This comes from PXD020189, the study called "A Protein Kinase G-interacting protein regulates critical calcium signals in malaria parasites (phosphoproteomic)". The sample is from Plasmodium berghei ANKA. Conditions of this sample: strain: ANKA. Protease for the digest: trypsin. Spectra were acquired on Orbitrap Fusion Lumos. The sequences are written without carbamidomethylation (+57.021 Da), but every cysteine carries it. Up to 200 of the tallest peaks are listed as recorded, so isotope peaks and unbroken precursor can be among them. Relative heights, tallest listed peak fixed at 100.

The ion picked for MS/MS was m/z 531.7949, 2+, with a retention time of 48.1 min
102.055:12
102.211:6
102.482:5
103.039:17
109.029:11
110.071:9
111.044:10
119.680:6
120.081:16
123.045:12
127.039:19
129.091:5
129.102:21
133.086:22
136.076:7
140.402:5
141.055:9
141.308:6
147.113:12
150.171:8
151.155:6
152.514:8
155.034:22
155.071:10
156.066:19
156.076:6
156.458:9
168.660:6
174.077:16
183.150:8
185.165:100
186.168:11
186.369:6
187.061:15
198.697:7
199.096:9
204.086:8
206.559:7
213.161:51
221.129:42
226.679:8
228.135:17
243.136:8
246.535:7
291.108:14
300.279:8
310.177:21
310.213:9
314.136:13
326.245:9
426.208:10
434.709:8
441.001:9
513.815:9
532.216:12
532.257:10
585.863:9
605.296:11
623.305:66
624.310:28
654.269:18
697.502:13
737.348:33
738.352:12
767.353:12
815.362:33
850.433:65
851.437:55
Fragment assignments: {"147.113": "y1", "310.177": "y2", "623.305": "y5", "737.348": "y6", "850.433": "y7", "213.161": "b2", "326.245": "b3", "129.102": "y1-H2O", "605.296": "y5-H2O", "185.165": "a2", "314.136": "int PSE", "102.055": "immonium E", "136.076": "immonium Y", "186.168": "a2 iso1", "624.310": "y5 iso1", "738.352": "y6 iso1", "851.437": "y7 iso1"}
Candidates:
  LVINPSEYK [0.99]
Molecular formula: C49H79N11O15 | Intensity explained: 47% | Cleavages seen: 5 of 8 | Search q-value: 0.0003 | Taxon: Plasmodium berghei | Observed mass: 1061.575 Da